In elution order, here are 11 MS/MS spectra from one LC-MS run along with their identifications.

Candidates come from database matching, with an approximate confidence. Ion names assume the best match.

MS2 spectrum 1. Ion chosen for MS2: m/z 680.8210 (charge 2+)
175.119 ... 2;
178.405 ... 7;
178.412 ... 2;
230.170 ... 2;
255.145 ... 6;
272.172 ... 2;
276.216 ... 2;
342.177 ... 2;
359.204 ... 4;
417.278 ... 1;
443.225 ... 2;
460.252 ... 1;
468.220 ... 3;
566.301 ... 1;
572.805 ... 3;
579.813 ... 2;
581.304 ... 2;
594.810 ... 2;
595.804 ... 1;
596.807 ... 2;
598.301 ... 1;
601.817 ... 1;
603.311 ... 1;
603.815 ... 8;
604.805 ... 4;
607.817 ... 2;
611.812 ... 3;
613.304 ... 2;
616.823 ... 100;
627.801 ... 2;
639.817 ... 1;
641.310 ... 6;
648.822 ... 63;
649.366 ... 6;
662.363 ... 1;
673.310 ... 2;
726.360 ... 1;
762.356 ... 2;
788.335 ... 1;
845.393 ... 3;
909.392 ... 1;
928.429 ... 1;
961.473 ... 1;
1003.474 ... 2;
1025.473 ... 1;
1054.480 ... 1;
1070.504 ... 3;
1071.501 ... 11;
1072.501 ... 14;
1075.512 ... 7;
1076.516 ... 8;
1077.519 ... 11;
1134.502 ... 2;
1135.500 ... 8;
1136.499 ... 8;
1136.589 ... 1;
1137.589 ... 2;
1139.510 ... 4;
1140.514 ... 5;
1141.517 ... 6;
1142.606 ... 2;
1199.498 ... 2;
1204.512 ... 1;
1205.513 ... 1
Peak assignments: 175.119: y1 | 272.172: y2 | 359.204: y3 | 460.252: y4 | 762.356: y7 | 909.392: y8 | 255.145: y2-NH3 | 342.177: y3-NH3 | 443.225: y4-NH3 | 845.393: y8-CH4SO | 1025.473: b7-CH4SO | 648.822: prec-CH4SO²⁺
Ranked matches:
* [+304.2071]-M[+15.9949]M[+15.9949]GNMTSPR	good, 85%
Mods: a TMTpro tag on the N-terminus, oxidation on M1 and oxidation on M2; Explained intensity: 24%; Residues whose order the peaks leave open: G3-M5

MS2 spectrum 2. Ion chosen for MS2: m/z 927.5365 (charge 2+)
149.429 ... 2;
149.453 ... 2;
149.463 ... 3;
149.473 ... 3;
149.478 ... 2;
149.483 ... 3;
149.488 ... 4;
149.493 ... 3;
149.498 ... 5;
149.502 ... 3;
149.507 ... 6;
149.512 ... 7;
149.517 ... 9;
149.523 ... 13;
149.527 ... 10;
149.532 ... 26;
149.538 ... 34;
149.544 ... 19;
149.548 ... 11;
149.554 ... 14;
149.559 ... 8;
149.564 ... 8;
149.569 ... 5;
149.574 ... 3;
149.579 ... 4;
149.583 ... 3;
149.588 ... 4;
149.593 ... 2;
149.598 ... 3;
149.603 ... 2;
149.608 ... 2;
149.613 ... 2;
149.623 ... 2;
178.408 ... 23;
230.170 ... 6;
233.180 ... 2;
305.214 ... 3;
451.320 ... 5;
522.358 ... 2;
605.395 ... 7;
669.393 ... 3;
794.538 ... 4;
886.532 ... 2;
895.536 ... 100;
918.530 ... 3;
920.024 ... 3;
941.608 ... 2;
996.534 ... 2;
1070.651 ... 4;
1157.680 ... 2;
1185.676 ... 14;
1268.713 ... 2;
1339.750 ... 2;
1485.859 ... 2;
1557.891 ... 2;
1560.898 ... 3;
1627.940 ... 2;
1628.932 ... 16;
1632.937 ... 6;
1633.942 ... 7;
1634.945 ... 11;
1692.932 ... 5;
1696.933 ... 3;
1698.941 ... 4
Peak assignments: 451.320: y1 | 522.358: y2 | 669.393: y3 | 794.538: b2 | 941.608: b3 | 1070.651: b4 | 1185.676: b5 | 605.395: y3-CH4SO | 996.534: y6-CH4SO | 1268.713: b6-CH4SO | 1339.750: b7-CH4SO | 1157.680: a5 | 895.536: prec-CH4SO²⁺ | 918.530: prec-H2O²⁺ | 305.214: intact tag
Ranked matches:
* [+304.2071]-GK[+304.2071]FEDM[+15.9949]AK[+304.2071]	good, 90%
Mods: a TMTpro tag on the N-terminus, a TMTpro tag on K2, oxidation on M6 and a TMTpro tag on K8; Explained intensity: 33%; Residues whose order the peaks leave open: G1-K2

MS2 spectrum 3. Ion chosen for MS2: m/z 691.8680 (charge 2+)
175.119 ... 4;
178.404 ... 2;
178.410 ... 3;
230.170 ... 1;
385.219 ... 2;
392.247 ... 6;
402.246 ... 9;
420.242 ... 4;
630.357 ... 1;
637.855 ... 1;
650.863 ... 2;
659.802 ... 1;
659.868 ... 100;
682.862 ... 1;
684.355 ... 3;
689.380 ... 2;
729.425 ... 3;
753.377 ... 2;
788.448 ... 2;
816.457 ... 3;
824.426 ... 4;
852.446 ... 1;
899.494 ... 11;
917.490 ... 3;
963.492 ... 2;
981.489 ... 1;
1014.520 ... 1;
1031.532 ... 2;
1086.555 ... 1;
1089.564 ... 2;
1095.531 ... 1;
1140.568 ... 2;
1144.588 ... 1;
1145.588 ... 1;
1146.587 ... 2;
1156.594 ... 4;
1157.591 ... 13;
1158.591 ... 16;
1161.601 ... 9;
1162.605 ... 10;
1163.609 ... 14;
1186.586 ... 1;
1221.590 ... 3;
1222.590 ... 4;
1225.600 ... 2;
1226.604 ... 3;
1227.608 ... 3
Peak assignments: 175.119: y1 | 402.246: y4 | 630.357: y6 | 729.425: y7 | 816.457: y8 | 963.492: y9 | 420.242: b1 | 753.377: b4 | 852.446: b5 | 981.489: b6 | 1095.531: b8 | 385.219: y4-NH3 | 899.494: y9-CH4SO | 689.380: b4-CH4SO | 788.448: b5-CH4SO | 917.490: b6-CH4SO | 1031.532: b8-CH4SO | 392.247: a1 | 659.868: prec-CH4SO²⁺ | 682.862: prec-H2O²⁺
Ranked matches:
* [+304.2071]-DM[+15.9949]SVVEGGLR	good, 90%
Mods: a TMTpro tag on the N-terminus and oxidation on M2; Explained intensity: 59%; Residues whose order the peaks leave open: none

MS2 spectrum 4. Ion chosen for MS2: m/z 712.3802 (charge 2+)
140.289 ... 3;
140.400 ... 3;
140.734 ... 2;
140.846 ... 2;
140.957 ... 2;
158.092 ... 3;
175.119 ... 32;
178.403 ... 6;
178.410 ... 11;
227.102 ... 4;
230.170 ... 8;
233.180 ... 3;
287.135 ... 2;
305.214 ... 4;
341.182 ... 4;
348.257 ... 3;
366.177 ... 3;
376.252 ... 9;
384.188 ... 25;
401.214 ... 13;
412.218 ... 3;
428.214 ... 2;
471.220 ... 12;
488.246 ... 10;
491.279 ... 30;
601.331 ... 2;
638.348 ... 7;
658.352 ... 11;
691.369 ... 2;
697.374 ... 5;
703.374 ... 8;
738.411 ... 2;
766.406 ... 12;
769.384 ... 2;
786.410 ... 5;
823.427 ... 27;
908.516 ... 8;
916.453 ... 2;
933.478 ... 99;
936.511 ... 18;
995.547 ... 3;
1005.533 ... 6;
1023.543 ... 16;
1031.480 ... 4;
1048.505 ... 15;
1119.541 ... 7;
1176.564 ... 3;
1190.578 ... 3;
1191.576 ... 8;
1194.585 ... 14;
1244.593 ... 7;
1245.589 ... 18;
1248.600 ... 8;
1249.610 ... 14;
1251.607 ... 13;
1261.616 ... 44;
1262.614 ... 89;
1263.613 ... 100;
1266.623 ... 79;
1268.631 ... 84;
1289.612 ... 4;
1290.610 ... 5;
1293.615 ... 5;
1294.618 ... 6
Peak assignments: 175.119: y1 | 401.214: y3 | 488.246: y4 | 601.331: y5 | 658.352: y6 | 786.410: y7 | 933.478: y8 | 1048.505: y9 | 376.252: b1 | 491.279: b2 | 638.348: b3 | 766.406: b4 | 823.427: b5 | 936.511: b6 | 1023.543: b7 | 158.092: y1-NH3 | 287.135: y2-NH3 | 384.188: y3-NH3 | 471.220: y4-NH3 | 769.384: y7-NH3 | 916.453: y8-NH3 | 1031.480: y9-NH3 | 1005.533: b7-H2O | 348.257: a1 | 738.411: a4 | 908.516: a6 | 995.547: a7 | 703.374: prec-H2O²⁺ | 305.214: intact tag
Ranked matches:
* [+304.2071]-ADFQGISPER	firm, 99%
Mods: a TMTpro tag on the N-terminus; Explained intensity: 41%; Residues whose order the peaks leave open: P8-E9

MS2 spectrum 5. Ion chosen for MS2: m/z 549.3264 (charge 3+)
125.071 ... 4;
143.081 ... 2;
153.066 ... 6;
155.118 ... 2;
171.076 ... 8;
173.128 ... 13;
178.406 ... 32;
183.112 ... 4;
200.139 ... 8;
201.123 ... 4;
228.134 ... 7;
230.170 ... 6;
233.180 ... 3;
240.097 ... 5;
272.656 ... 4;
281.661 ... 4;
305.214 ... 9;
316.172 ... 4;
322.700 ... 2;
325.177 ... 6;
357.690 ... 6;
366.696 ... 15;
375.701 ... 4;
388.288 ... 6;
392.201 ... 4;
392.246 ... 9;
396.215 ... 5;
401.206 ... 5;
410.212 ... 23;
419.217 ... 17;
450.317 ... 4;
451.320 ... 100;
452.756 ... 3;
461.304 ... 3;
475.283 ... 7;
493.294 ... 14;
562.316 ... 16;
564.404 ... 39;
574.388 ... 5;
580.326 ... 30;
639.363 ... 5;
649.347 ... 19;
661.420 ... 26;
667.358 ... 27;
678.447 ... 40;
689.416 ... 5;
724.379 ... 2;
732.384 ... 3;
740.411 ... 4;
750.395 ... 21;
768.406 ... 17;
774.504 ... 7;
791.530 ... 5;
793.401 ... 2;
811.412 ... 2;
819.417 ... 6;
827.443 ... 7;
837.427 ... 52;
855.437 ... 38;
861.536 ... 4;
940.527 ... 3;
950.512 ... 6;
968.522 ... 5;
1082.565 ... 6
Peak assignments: 451.320: y1 | 564.404: y2 | 678.447: y3 | 791.530: y4 | 392.246: b1 | 493.294: b2 | 580.326: b3 | 667.358: b4 | 768.406: b5 | 855.437: b6 | 968.522: b7 | 1082.565: b8 | 661.420: y3-NH3 | 774.504: y4-NH3 | 861.536: y5-NH3 | 475.283: b2-H2O | 562.316: b3-H2O | 649.347: b4-H2O | 750.395: b5-H2O | 837.427: b6-H2O | 950.512: b7-H2O | 639.363: a4 | 740.411: a5 | 827.443: a6 | 940.527: a7 | 173.128: internal-SL-CO | 183.112: internal-SL-H2O | 200.139: internal-LN-CO | 201.123: internal-SL | 228.134: internal-LN | 305.214: intact tag
Ranked matches:
* [+304.2071]-STSSTSLNLK[+304.2071]	firm, 99%
Mods: a TMTpro tag on the N-terminus and a TMTpro tag on K10; Explained intensity: 73%; Residues whose order the peaks leave open: none

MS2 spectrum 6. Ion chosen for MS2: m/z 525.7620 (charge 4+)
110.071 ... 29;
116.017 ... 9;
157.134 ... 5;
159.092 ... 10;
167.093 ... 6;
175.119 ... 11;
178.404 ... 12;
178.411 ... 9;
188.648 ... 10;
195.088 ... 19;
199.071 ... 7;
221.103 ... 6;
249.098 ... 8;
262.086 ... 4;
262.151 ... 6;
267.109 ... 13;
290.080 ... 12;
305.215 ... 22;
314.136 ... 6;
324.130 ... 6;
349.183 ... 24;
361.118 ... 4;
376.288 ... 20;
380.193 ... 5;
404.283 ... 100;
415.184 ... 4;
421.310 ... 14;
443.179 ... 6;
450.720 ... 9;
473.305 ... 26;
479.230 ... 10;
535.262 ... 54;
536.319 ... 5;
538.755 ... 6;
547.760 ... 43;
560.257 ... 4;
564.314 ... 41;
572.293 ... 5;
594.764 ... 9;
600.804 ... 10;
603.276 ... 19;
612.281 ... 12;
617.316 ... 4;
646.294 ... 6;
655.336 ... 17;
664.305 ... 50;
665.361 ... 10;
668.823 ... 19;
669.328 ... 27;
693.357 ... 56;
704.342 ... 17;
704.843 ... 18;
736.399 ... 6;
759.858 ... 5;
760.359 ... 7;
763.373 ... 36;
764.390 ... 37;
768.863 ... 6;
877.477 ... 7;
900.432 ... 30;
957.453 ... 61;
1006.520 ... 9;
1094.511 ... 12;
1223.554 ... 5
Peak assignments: 175.119: y1 | 262.151: y2 | 349.183: y3 | 535.262: y4 | 664.305: y5 | 763.373: y6 | 900.432: y7 | 450.720: y7²⁺ | 957.453: y8 | 479.230: y8²⁺ | 1094.511: y9 | 547.760: y9²⁺ | 1223.554: y10 | 612.281: y10²⁺ | 668.823: y11²⁺ | 704.342: y12²⁺ | 768.863: y13²⁺ | 404.283: b1 | 564.314: b2 | 693.357: b3 | 764.390: b4 | 877.477: b5 | 1006.520: b6 | 572.293: b7²⁺ | 600.804: b8²⁺ | 669.328: b9²⁺ | 646.294: y5-H2O | 538.755: y9-H2O²⁺ | 603.276: y10-H2O²⁺ | 759.858: y13-H2O²⁺ | 376.288: a1 | 536.319: a2 | 665.361: a3 | 736.399: a4 | 167.093: internal-HG-CO | 195.088: internal-HG | 249.098: internal-EH-H2O | 262.086: internal-C[+57.0215]E-CO | 267.109: internal-EH | 290.080: internal-C[+57.0215]E | 324.130: internal-EHG | 361.118: internal-C[+57.0215]EA | 380.193: internal-LEH | 110.071: imm. H | 159.092: imm. W | 305.215: intact tag | 704.843: y12²⁺ M+1 | 760.359: y13-H2O²⁺ M+1
Ranked matches:
* [+304.2071]-VC[+57.0215]EALEHGHVEWSSR	firm, 99%
Mods: a TMTpro tag on the N-terminus and carbamidomethylation on C2; Explained intensity: 86%; Residues whose order the peaks leave open: none

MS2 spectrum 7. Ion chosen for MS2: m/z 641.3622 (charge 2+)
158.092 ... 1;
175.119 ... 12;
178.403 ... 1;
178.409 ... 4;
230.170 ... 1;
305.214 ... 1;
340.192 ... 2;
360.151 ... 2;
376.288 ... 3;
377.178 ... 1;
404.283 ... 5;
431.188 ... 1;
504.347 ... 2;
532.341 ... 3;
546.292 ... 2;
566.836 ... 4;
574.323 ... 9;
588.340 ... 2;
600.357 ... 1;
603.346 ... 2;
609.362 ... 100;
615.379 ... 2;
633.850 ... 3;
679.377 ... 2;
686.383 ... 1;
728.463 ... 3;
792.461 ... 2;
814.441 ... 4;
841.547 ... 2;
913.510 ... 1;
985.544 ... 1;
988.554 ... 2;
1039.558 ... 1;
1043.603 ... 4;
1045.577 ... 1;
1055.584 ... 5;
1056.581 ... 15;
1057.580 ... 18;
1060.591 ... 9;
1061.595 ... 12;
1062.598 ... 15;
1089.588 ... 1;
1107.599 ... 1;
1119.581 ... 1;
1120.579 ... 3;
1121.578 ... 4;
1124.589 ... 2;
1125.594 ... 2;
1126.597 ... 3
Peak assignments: 175.119: y1 | 377.178: y3 | 603.346: y5 | 404.283: b1 | 532.341: b2 | 679.377: b3 | 792.461: b4 | 1107.599: b7 | 158.092: y1-NH3 | 360.151: y3-NH3 | 686.383: y6-CH4SO | 814.441: y7-CH4SO | 615.379: b3-CH4SO | 728.463: b4-CH4SO | 841.547: b5-CH4SO | 1043.603: b7-CH4SO | 1089.588: b7-H2O | 376.288: a1 | 504.347: a2 | 609.362: prec-CH4SO²⁺ | 305.214: intact tag
Ranked matches:
* [+304.2071]-VQM[+15.9949]LLSDR	good, 90%
Mods: a TMTpro tag on the N-terminus and oxidation on M3; Explained intensity: 55%; Residues whose order the peaks leave open: S6-D7

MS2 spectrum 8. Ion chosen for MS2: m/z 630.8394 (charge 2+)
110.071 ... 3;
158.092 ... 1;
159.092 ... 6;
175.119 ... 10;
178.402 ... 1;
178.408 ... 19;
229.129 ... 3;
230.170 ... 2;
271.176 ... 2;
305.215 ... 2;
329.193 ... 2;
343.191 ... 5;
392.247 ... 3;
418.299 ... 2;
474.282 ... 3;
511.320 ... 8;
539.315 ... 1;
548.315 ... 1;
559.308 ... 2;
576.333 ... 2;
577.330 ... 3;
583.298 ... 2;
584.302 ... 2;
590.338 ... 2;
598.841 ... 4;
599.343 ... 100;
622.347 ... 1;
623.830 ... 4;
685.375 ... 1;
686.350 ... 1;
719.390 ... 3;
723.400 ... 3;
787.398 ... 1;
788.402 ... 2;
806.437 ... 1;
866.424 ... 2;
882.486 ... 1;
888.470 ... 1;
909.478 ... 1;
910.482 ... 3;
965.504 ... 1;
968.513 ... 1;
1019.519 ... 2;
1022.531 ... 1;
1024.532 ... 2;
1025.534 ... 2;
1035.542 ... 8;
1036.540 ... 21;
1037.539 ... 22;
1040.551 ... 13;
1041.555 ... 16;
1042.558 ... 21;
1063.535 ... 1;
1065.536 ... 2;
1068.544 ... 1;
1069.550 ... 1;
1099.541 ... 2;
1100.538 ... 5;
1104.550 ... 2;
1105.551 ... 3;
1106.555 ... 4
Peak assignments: 175.119: y1 | 474.282: y3 | 392.247: b1 | 539.315: b2 | 686.350: b3 | 787.398: b4 | 158.092: y1-NH3 | 271.176: y2-NH3 | 723.400: b4-CH4SO | 909.478: b5-CH4SO | 1068.544: b6-H2O | 511.320: a2 | 598.841: prec-CH4SO²⁺ | 159.092: imm. W | 305.215: intact tag | 1069.550: b6-H2O M+1
Ranked matches:
* [+304.2071]-SFM[+15.9949]TWLR	good, 90%
Mods: a TMTpro tag on the N-terminus and oxidation on M3; Explained intensity: 14%; Residues whose order the peaks leave open: W5-L6

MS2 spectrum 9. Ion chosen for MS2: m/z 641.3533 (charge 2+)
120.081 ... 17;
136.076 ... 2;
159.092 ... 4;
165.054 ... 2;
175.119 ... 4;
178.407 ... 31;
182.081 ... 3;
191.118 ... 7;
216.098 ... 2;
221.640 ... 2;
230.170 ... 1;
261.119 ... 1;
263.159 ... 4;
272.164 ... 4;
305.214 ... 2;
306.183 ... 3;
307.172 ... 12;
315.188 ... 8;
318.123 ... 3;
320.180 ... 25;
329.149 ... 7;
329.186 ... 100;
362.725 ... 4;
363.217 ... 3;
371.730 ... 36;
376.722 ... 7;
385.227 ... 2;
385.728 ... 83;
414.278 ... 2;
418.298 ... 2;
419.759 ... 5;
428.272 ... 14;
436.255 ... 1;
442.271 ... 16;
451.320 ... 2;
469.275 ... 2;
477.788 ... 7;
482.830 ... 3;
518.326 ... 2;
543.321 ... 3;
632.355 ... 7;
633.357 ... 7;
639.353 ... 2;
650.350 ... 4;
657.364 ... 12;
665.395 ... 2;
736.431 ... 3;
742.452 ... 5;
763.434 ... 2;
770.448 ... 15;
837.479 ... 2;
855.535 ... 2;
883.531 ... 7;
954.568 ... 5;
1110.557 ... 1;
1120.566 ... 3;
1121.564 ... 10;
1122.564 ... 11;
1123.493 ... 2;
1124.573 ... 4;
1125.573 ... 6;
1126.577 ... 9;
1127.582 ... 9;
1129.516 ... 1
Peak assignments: 175.119: y1 | 632.355: y5 | 436.255: b1 | 650.350: b3 | 763.434: b4 | 318.123: y2-NH3 | 305.214: intact tag
Ranked matches:
* [+304.2071]-MVDILAC[+57.0215]R	good, 90%
Mods: a TMTpro tag on the N-terminus and carbamidomethylation on C7; Explained intensity: 4%; Residues whose order the peaks leave open: V2-D3, L5-C7

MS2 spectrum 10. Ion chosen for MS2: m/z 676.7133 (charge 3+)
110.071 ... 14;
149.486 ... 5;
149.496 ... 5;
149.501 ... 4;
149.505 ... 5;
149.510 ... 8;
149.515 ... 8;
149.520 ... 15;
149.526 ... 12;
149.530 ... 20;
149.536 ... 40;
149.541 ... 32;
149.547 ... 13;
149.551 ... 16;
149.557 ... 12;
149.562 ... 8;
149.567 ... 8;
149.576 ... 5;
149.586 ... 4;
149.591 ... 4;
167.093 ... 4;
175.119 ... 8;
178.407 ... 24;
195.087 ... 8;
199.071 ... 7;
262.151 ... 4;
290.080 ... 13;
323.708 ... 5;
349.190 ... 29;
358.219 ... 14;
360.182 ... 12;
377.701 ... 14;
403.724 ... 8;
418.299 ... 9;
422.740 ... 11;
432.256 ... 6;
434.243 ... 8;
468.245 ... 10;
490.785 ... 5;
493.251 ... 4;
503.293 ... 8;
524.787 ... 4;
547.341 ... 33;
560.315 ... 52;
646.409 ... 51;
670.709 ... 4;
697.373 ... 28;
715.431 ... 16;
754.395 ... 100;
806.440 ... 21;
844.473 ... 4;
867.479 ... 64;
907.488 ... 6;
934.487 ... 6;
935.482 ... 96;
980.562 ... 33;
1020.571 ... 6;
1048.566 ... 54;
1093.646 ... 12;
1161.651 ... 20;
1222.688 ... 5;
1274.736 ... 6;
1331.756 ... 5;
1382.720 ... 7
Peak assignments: 175.119: y1 | 262.151: y2 | 432.256: y4 | 503.293: y5 | 560.315: y6 | 697.373: y7 | 349.190: y7²⁺ | 754.395: y8 | 377.701: y8²⁺ | 867.479: y9 | 434.243: y9²⁺ | 980.562: y10 | 490.785: y10²⁺ | 1093.646: y11 | 1222.688: y12 | 1382.720: y13 | 418.299: b1 | 547.341: b2 | 646.409: b3 | 806.440: b4 | 935.482: b5 | 1048.566: b6 | 1161.651: b7 | 1274.736: b8 | 1331.756: b9 | 907.488: a5 | 1020.571: a6 | 670.709: prec-H2O³⁺ | 167.093: internal-GH-CO | 195.087: internal-GH | 290.080: internal-C[+57.0215]E | 110.071: imm. H
Ranked matches:
* [+304.2071]-LEVC[+57.0215]ELLLGHGAAVSR	firm, 99%
Mods: a TMTpro tag on the N-terminus and carbamidomethylation on C4; Explained intensity: 68%; Residues whose order the peaks leave open: A13-V14

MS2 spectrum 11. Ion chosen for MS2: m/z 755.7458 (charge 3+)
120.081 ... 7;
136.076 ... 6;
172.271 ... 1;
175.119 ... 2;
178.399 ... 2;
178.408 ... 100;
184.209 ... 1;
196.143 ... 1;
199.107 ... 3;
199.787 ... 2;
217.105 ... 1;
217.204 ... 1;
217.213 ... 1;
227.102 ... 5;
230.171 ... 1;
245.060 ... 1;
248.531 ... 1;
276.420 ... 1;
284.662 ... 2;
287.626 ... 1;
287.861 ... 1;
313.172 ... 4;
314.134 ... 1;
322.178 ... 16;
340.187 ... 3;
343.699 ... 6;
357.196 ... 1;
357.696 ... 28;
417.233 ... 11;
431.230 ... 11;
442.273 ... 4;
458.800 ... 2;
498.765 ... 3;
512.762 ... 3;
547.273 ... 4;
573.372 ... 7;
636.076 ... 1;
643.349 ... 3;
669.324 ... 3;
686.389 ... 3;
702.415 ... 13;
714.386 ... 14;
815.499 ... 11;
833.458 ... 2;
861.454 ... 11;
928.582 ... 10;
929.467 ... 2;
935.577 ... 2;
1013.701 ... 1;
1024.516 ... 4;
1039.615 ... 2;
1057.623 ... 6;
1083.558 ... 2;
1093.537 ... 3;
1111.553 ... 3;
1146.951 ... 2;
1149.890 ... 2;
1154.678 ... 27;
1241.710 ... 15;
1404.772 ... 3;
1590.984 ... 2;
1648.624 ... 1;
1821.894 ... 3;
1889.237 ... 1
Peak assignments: 175.119: y1 | 573.372: y5 | 702.415: y6 | 815.499: y7 | 928.582: y8 | 1057.623: y9 | 1154.678: y10 | 1241.710: y11 | 1404.772: y12 | 442.273: b1 | 643.349: b4 | 322.178: b4²⁺ | 714.386: b5 | 357.696: b5²⁺ | 861.454: b6 | 431.230: b6²⁺ | 1024.516: b7 | 512.762: b7²⁺ | 1111.553: b8 | 669.324: b10²⁺ | 1039.615: y9-H2O | 284.662: b3-H2O²⁺ | 313.172: b4-H2O²⁺ | 1093.537: b8-H2O | 547.273: b8-H2O²⁺ | 686.389: a5 | 833.458: a6 | 1083.558: a8 | 199.107: internal-PE-CO | 227.102: internal-PE | 314.134: internal-SPE | 340.187: internal-PEL | 120.081: imm. F | 136.076: imm. Y
Ranked matches:
* [+304.2071]-HGSGAFYSPELLEALTLR	firm, 99%
Mods: a TMTpro tag on the N-terminus; Explained intensity: 60%; Residues whose order the peaks leave open: G2-G4, A14-L17

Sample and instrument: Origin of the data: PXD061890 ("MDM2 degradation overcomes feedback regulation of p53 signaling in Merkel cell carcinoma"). The analysed material came from Homo sapiens. Cells lysed in 8 M urea/EPPS, reduced (TCEP), alkylated (iodoacetamide), methanol-chloroform precipitated, trypsin digested, TMT labelled and fractionated; analysed on Orbitrap Fusion Lumos. Cleavage enzyme: trypsin. Acquisition details: instrument Orbitrap Fusion Lumos, fragmentation HCD.